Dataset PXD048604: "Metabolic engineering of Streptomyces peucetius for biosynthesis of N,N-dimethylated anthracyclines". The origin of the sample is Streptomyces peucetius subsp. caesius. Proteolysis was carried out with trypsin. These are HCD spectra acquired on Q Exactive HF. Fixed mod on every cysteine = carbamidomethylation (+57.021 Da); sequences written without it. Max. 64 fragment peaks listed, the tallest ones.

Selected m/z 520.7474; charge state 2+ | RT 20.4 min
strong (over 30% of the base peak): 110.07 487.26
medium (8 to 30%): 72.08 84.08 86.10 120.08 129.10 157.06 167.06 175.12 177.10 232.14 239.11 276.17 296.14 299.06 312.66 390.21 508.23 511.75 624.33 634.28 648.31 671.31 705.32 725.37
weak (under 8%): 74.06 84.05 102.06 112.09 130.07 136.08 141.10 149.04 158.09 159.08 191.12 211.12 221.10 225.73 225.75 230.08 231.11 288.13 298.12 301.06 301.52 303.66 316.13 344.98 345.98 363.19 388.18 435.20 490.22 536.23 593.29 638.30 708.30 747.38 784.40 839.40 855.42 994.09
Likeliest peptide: EWTHPGTGR
How sure: probable, 90%
PTMs: none
Molecular formula: C45H65N15O14
Error: -3.2 ppm
Intensity explained: 49%
Backbone bonds with an ion: 7 of 8
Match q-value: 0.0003
Order taken from the database: E1-W2
Assigned peaks: 175.12: y1 | 232.14: y2 | 390.21: y4 | 487.26: y5 | 624.33: y6 | 312.66: y6++ | 725.37: y7 | 363.19: y7++ | 316.13: b2 | 708.30: b6 | 158.09: y1-NH3 | 303.66: y6-H2O++ | 298.12: b2-H2O | 536.23: b4-H2O | 102.06: a1 | 288.13: a2 | 511.75: p-H2O++ | 159.08: int(GT) | 211.12: int(TH-CO) | 221.10: int(TH-H2O) | 239.11: int(TH) | 74.06: T immonium | 84.05: E-H2O immonium | 110.07: H immonium | 112.09: R-NH3 immonium